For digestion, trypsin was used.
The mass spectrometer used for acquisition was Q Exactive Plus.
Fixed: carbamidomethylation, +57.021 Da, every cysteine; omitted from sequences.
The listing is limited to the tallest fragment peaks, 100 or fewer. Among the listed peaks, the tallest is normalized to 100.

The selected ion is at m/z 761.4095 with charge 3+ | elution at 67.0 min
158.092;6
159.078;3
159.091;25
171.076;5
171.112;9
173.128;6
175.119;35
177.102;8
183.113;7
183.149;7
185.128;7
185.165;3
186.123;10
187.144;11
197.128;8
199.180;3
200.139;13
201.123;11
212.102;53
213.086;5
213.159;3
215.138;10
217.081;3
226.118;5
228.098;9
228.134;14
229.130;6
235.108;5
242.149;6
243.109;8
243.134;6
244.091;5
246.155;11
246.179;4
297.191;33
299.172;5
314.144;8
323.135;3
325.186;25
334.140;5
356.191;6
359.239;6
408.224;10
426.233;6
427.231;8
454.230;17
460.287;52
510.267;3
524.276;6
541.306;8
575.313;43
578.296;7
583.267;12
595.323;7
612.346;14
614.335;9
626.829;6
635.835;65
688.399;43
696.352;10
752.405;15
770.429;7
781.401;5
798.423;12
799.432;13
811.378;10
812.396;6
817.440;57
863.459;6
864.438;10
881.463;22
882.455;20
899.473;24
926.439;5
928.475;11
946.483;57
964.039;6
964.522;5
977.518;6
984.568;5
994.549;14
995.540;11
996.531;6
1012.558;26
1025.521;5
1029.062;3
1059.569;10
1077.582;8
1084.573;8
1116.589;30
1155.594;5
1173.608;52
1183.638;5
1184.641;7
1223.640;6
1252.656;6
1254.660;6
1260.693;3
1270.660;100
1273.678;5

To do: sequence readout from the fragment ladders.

Neutral mass 2281.207 Da (precursor m/z 761.4095, 3+).

y ions read from the C-terminal end; the starting point is water plus a proton (19.018):
y1 175.119: +156.101 = R
y2 246.155: +71.036 = A
y3 359.239: +113.084 = L/I
y4 460.287: +101.048 = T
y5 575.313: +115.026 = D
y6 688.399: +113.086 = L/I
y7 817.440: +129.041 = E
y8 946.483: +129.043 = E
y9 1059.569: +113.086 = L/I
y10 1116.589: +57.020 = G
y11 1173.608: +57.019 = G
y12 1270.660: +97.052 = P
From: last y ion; to: whole peptide (MH+); difference: 1011.55 = a gap that this step does not resolve

b fragments, read from the N-terminus, starting with one proton (1.007):
b2 186.123: +185.116 = a gap that fits G + K (order open)
b? 541.306: +355.183 = a gap that this step does not resolve
b? 612.346: +71.040 = A
b? 798.423: +186.077 = W
b? 899.473: +101.050 = T
b? 1012.558: +113.085 = L/I
b? 1223.640: +211.082 = a gap that fits N + P (order open)

Result: (185.116 Da)(355.183 Da)AWTLPGGLEELDTLAR, incomplete where a mass is shown. Read L as L or I.

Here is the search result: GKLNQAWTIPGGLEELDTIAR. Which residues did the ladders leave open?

GK accounts for the 185.116 gap (calc. 185.116).
LNQ accounts for the 355.183 gap (calc. 355.186).
Whole peptide: calculated 2281.207 Da, measured 2281.207.

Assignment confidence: 99%
Peaks accounted for: {"y1-NH3": 158.09, "Imm-W": 159.09, "internal GL": 171.11, "y1": 175.12, "internal IA": 185.13, "b2": 186.12, "internal TI-CO": 187.14, "internal TI-H2O": 197.13, "internal LN-CO": 200.14, "internal PGG": 212.10, "internal TI": 215.14, "internal DT": 217.08, "internal LN": 228.13, "y2-NH3": 229.13, "internal NQ": 243.11, "internal LE": 243.13, "y2": 246.16, "internal NQA": 314.14, "internal IPGG": 325.19, "internal LNQ": 356.19, "y3": 359.24, "internal LNQA": 427.23, "internal PGGLE": 454.23, "y4": 460.29, "b5-NH3": 524.28, "b5": 541.31, "y5": 575.31, "internal PGGLEE": 583.27, "b6-NH3": 595.32, "b6": 612.35, "y12-H2O^2": 626.83, "y12^2": 635.84, "y6": 688.40, "a7": 770.43, "b7-NH3": 781.40, "b7": 798.42, "y7-H2O": 799.43, "y7": 817.44, "b8-H2O": 881.46, "b8": 899.47, "y8-H2O": 928.48, "y8": 946.48, "b9-H2O": 994.55, "b9": 1012.56, "y9": 1059.57, "y10": 1116.59, "y11-H2O": 1155.59, "y11": 1173.61, "b12": 1223.64, "y12-H2O": 1252.66, "y12": 1270.66}